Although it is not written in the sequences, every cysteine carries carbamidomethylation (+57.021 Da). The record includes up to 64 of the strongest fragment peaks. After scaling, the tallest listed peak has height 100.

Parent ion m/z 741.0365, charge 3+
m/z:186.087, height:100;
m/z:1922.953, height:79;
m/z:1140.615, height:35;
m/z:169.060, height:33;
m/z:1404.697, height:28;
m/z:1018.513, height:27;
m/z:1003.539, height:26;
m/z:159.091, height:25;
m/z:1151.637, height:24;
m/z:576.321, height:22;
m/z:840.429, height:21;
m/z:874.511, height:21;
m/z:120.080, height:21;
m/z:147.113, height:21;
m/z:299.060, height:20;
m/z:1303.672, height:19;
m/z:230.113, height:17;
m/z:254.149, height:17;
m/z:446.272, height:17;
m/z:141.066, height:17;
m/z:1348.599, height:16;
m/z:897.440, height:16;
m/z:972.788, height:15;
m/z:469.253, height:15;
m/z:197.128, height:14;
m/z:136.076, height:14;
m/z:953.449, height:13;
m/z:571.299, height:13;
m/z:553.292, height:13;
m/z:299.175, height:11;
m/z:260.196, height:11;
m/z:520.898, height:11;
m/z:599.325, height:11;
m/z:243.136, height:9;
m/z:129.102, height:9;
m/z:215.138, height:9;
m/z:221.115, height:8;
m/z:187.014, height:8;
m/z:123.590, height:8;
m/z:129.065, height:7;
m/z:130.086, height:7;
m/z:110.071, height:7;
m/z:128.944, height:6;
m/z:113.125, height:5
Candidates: {"GQIENFQTYHESLLDWLK": "99%"}
Chemical formula: C102H149N25O31
Error: +1.1 ppm
Explained intensity: 70%
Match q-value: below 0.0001
Order not fixed by the main ion series: G1-Q2, F6-Q7, S12-D15
Interpreted peaks:
110.07: imm H
120.08: imm F
129.10: y(1)-H2O
130.09: y(1)-NH3
136.08: imm Y
147.11: y(1)
159.09: imm W
169.06: b(2)-NH3
186.09: b(2)
215.14: int(IE-CO)
230.11: int(QT)
243.14: int(IE)
260.20: y(2)
299.18: b(3)
446.27: y(3)
840.43: y(13)^2
874.51: y(7)
897.44: y(14)^2
953.45: y(15)-NH3^2
1003.54: y(8)
1018.51: y(16)^2
1140.62: y(9)
1303.67: y(10)
1404.70: y(11)
1922.95: y(15)

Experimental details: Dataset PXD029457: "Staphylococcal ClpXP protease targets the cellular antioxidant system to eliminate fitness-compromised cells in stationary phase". Organism of origin: Staphylococcus aureus. Peptides were generated by digestion with trypsin. The mass spectrometer was Orbitrap Fusion Lumos.